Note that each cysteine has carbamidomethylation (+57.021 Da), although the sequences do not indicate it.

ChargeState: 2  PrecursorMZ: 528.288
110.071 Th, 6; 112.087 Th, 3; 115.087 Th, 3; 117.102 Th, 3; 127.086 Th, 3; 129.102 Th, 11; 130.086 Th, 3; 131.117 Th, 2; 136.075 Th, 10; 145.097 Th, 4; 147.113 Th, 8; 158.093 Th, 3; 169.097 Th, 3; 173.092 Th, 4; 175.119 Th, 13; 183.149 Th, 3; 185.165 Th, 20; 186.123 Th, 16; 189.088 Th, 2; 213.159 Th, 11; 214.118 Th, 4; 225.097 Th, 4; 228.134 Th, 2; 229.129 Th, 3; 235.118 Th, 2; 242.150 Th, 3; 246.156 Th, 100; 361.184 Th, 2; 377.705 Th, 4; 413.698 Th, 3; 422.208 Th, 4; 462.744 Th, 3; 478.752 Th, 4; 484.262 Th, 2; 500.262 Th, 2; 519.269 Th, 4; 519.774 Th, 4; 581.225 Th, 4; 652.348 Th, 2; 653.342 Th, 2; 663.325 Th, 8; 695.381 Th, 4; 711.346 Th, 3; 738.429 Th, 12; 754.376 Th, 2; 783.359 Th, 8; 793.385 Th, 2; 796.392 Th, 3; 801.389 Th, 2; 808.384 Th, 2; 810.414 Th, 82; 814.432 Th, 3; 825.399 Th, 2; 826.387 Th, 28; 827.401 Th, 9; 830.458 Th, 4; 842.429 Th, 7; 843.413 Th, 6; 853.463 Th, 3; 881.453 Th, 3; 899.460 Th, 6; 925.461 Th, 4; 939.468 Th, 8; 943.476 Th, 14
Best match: VLYYRDAR (prob. 90%)
Matched intensity: 64%
Backbone bonds with an ion: 5 of 7
Observed mass: 1054.561 Da
Order not shown by the fragments: Y3-R5
Annotated peaks: imm R-NH3 112.087, imm Y 136.075, y1-NH3 158.093, y1 175.119, a2 185.165, b2 213.159, y2-NH3 229.129, y2 246.156, y3 361.184, y6-NH3^2+ 413.698, y6^2+ 422.208, y7^2+ 478.752, y4-NH3 500.262, precursor-NH3^2+ 519.774, y5-NH3 663.325, b5 695.381, b6-NH3 793.385, b6 810.414, y6-H2O 825.399, y6-NH3 826.387, y6 843.413, b7 881.453, y7-NH3 939.468

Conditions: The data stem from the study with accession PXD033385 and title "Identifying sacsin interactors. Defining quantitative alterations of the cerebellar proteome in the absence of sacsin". Species listed for the study: Homo sapiens and Mus musculus. The sample: strain: C57BL/6; material: cerebellum; genotype: Sacs knockout; extract: whole tissue lysate (8 M urea); method: Orbitrap Exploris 480. Protease: trypsin. The peptide ions were fragmented by HCD.